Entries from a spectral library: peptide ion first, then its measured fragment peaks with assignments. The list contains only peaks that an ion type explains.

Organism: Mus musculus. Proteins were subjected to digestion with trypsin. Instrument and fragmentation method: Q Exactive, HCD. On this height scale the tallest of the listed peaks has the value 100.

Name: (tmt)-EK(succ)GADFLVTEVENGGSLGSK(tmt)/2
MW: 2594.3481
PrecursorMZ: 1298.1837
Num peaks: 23
120.081 14 immonium F
230.170 100 whole tag
331.217 12 a1
359.212 26 b1
376.275 36 y1
463.308 21 y2
520.330 39 y3
587.324 6 b2
633.412 7 y4
644.344 18 b3
687.387 6 a4
715.383 4 b4
720.443 5 y5
777.464 4 y6
830.409 53 b5
834.486 14 y7
931.500 5 y8-NH3
948.530 6 y8
977.476 22 b6
1060.553 5 y9-NH3
1077.575 7 y9
1090.562 15 b7
1406.721 7 y12
Certainty: fairly high, 90%

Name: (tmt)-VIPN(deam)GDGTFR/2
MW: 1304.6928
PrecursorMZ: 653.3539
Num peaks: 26
112.087 4 immonium R-NH3
120.081 30 immonium F
157.108 3 y1-H2O
158.092 11 y1-NH3
175.119 47 y1
230.170 100 whole tag
249.123 1 internal-TF
301.244 41 a1
305.160 9 y2-NH3
322.187 5 y2
329.238 95 b1
385.135 7 internal-PN(deam)GD
414.327 15 a2
432.695 2 y8^2
442.323 58 b2
462.245 5 y4-H2O
463.225 6 y4-NH3
480.256 69 y4
635.278 4 y6-NH3
749.323 2 y7-H2O
750.305 4 y7-NH3
767.334 12 y7
826.451 5 b6
846.373 5 y8-H2O
864.383 12 y8
977.465 2 y9
Certainty: fairly high, 90%